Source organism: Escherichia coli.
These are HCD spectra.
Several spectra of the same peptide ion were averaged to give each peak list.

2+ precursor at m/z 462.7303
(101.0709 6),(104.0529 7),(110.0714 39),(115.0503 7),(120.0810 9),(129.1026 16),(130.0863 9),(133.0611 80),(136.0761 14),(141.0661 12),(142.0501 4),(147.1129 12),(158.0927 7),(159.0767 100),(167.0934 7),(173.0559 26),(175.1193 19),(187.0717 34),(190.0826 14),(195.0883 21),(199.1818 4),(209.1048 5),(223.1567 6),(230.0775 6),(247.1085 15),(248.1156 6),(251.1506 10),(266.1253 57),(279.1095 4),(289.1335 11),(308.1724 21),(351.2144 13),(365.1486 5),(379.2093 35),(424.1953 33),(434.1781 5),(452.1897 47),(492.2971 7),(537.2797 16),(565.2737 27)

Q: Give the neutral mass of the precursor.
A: The expression (m/z − 1.00728) × 2 evaluates to 923.446 Da.

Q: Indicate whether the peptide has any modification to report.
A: Modifications to report: none.

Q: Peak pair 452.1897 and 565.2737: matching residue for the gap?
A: The observed gap, 113.0840, agrees with the residue mass of leucine or isoleucine (L/I), 113.0841.

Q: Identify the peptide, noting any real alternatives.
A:
- DAAGHLIGGN [99%]

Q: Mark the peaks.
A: immonium H = 110.0714, y1-H2O = 115.0503, y1 = 133.0611, a2 = 159.0767, internal GH-CO = 167.0934, y2-NH3 = 173.0559, b2 = 187.0717, y2 = 190.0826, internal GH = 195.0883, internal HL-CO = 223.1567, y3-NH3 = 230.0775, internal HL = 251.1506, internal AGH = 266.1253, internal GHL = 308.1724, internal AGHL = 379.2093, a5 = 424.1953, b5-H2O = 434.1781, b5 = 452.1897, a6 = 537.2797, b6 = 565.2737

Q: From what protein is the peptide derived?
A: Cation/acetate symporter ActP (actP, P32705), residues 331 to 340.

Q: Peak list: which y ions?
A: y1 and y2.